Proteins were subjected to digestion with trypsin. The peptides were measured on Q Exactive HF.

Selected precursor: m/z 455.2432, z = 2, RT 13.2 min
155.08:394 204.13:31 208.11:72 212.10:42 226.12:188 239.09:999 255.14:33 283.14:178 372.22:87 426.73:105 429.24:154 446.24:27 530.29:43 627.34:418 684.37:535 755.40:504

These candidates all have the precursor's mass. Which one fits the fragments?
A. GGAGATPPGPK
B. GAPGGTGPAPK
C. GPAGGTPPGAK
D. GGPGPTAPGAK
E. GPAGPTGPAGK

E fits best.

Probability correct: 99%
Ion assignments: 684.37 -> y8, 755.40 -> y9, 627.34 -> y7, 155.08 -> b2, 226.12 -> b3, 283.14 -> b4, 429.24 -> y5, 426.73 -> y10++, 372.22 -> y4, 208.11 -> b3-H2O, 530.29 -> y6, 255.14 -> a4, 204.13 -> y2, 446.24 -> precursor-H2O++